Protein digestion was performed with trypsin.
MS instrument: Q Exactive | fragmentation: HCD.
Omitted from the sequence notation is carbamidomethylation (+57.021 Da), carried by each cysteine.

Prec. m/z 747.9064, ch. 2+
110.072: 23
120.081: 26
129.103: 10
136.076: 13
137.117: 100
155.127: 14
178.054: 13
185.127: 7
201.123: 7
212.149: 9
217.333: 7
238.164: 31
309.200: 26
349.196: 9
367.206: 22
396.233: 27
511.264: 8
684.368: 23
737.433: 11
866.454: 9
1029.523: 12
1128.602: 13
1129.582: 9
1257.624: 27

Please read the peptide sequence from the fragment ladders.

The 2+ precursor at m/z 747.9064 corresponds to a neutral mass of 1493.798 Da.

Start at 19.018 (water plus a proton) and follow the y series from the C-terminus:
y1 155.127: +136.109 = K(+8.01)
y2 212.149: +57.022 = G
y3 309.200: +97.051 = P
y4 396.233: +87.033 = S
y5 511.264: +115.031 = D
y7 737.433: +226.169 = tentatively L/I + L/I
y9 1029.523: +292.090 = possibly E + Y
y10 1128.602: +99.079 = V
Delta (MH+ - last y): 366.20 = an open gap

b-ion series, N-terminus onward, starting at 1.007 (a proton):
b ion 238.164: +237.157 = an open gap
b ion 367.206: +129.042 = E

From these steps alone: <gap 237.157>EV<gap 292.090><gap 226.169>DSPGK(+8.01).

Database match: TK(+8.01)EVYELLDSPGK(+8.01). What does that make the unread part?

TK(+8.01) weighs 237.157, for the gap of 237.157.
YE weighs 292.106, for the gap of 292.090.
LL weighs 226.168, for the gap of 226.169.
Whole peptide: calculated 1493.795 Da, measured 1493.798.

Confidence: almost certain
Peak identities: 155.127 [y1], 212.149 [y2], 309.200 [y3], 396.233 [y4], 511.264 [y5], 737.433 [y7], 866.454 [y8], 1029.523 [y9], 1128.602 [y10], 1257.624 [y11], 238.164 [b2], 367.206 [b3], 137.117 [y1-H2O], 349.196 [b3-H2O], 136.076 [immonium Y]